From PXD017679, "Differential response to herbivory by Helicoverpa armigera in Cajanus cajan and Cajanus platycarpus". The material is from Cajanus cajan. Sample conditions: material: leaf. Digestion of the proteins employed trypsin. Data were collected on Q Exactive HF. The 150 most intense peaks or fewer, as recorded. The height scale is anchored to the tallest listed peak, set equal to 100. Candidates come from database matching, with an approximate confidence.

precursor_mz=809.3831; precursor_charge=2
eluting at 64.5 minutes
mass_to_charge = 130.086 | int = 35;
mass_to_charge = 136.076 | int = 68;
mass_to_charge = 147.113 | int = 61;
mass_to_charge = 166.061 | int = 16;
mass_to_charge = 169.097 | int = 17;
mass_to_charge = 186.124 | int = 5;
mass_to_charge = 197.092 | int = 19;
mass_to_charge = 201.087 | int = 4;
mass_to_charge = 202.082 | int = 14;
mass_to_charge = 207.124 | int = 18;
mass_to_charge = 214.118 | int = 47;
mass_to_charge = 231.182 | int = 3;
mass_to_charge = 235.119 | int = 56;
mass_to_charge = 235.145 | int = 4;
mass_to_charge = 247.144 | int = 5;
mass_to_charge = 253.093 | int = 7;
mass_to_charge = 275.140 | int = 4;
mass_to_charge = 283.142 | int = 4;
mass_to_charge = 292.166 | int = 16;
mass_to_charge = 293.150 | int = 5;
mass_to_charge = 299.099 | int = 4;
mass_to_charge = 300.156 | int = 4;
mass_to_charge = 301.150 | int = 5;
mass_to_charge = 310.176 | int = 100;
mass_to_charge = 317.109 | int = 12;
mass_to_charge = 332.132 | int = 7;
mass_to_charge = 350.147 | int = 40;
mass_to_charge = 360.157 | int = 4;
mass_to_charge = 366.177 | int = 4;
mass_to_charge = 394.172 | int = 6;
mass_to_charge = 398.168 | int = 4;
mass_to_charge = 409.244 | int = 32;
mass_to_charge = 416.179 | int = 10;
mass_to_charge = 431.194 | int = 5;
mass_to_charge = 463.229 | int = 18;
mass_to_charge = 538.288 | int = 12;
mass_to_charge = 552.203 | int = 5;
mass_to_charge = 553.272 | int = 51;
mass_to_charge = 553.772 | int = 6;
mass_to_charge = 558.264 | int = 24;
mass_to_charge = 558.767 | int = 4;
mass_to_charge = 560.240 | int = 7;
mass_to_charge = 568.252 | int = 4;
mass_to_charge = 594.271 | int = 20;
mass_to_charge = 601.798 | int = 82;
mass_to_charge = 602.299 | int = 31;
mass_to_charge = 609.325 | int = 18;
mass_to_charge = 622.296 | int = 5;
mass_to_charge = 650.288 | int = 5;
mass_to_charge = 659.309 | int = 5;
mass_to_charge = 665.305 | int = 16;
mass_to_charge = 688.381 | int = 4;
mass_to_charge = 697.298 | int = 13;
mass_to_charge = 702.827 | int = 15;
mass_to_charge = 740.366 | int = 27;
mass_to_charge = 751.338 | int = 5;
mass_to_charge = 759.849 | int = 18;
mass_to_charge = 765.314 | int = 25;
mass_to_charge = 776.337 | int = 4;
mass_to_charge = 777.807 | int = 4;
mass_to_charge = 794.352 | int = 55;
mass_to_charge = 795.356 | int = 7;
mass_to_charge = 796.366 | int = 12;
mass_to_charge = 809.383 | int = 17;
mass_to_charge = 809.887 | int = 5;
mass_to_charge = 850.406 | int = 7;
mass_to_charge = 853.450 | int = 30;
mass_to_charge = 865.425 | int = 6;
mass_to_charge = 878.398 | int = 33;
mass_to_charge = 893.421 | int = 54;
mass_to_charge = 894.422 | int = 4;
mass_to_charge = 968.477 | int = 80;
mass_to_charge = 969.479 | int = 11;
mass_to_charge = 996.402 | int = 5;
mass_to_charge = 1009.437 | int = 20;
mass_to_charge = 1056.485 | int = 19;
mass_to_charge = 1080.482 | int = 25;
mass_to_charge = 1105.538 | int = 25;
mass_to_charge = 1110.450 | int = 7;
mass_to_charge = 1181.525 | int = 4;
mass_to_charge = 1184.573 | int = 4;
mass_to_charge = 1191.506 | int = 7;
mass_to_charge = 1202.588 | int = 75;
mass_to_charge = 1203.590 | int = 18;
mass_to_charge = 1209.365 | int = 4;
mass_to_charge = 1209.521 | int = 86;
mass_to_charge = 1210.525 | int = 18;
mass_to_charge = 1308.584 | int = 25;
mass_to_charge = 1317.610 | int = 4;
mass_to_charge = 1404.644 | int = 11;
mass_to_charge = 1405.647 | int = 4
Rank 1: VNSDPHDIMAEVYK, 0.99
Precursor error: +0.7 ppm
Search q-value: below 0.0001
Residues the ladder does not order: none
Labelled peaks: 147.113: y1 +K | 310.176: y2 +Y | 409.244: y3 +V | 538.288: y4 +E | 609.325: y5 +A | 740.366: y6 +M | 853.450: y7 +I | 968.477: y8 +D | 1105.538: y9 +H | 553.272: y9++ | 1202.588: y10 +P | 601.798: y10++ | 1317.610: y11 +D | 659.309: y11++ | 1404.644: y12 +S | 702.827: y12++ | 759.849: y13++ +N | 214.118: b2 +VN | 301.150: b3 +S | 416.179: b4 +D | 650.288: b6 +PH | 765.314: b7 +D | 878.398: b8 +I | 1009.437: b9 +M | 1080.482: b10 +A | 1209.521: b11 +E | 1308.584: b12 +V | 130.086: y1-NH3 | 292.166: y2-H2O | 293.150: y2-NH3 | 1184.573: y10-H2O | 751.338: y13-NH3++ | 197.092: b2-NH3 | 283.142: b3-H2O | 398.168: b4-H2O | 431.194: b8-NH3++ | 1191.506: b11-H2O | 186.124: a2 | 622.296: a6 | 850.406: a8 | 1181.525: a11 | 809.383: precursor++ | 201.087: int AE | 202.082: int NS | 207.124: int PH-CO | 235.119: int PH | 253.093: int HD | 299.099: int NSD-H2O | 300.156: int AEV | 317.109: int NSD | 350.147: int DPH | 360.157: int DIM | 366.177: int HDI | 463.229: int PHDI | 594.271: int PHDIM | 665.305: int PHDIMA | 136.076: Imm-Y | 553.772: y9++ 13C | 602.299: y10++ 13C | 809.887: precursor++ 13C | 969.479: y8 13C | 1203.590: y10 13C | 1210.525: b11 13C | 1405.647: y12 13C